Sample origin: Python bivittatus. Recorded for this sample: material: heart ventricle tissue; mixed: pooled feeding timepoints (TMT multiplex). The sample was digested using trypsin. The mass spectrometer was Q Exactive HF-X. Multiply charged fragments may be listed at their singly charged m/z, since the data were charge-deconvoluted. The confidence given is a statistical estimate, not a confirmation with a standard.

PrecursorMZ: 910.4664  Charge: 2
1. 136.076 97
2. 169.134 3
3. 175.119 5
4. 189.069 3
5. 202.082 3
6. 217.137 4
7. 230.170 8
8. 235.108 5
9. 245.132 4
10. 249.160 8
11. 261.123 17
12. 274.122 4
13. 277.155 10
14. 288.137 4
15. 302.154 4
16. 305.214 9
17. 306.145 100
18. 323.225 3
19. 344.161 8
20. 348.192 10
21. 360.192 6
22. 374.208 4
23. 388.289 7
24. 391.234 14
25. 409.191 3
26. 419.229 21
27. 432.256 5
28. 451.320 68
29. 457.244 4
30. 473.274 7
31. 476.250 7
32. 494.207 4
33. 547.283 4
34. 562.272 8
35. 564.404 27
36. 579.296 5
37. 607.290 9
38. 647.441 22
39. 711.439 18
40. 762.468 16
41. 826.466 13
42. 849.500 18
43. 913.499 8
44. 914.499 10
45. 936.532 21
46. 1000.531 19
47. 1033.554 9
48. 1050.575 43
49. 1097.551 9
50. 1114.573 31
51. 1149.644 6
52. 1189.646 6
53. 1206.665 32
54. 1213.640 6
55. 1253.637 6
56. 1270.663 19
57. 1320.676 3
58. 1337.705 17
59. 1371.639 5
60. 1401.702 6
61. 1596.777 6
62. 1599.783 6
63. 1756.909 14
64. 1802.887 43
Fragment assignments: imm(Y) 136.076, int MG 189.069, int NS 202.082, int LM-CO 217.137, int AY 235.108, int LM 245.132, int YL-CO 249.160, int YL 277.155, b3-H2O 288.137, int LMG 302.154, tag ion 305.214, b3 306.145, int AYL 348.192, a4 391.234, b4 419.229, y1 451.320, y2 564.404, a6 579.296, b6 607.290, y3-CH4SO 647.441, y3 711.439, y4-CH4SO 762.468, y4 826.466, y5-CH4SO 849.500, y5 913.499, y6-CH4SO 936.532, y6 1000.531, y7-CH4SO 1050.575, y7-NH3 1097.551, y7 1114.573, y8-CH4SO 1149.644, y9-CH4SO 1206.665, y8 1213.640, y9-NH3 1253.637, y9 1270.663, y10-CH4SO 1337.705, y10 1401.702
Possible peptides:
* AAYLMGVNSSDM(+15.99)LK(+304.21) (confidence 99%)
PTMs: oxidation on M12 and a TMTpro tag on K14
Chemical formula: C72[13C]7H131N17[15N]2O25S2
Theoretical neutral mass: 1818.9180 Da
Precursor mass error: +0.1 ppm
Intensity explained: 77%
Observed mass: 1818.918 Da
Residues the ladder does not order: A1-Y3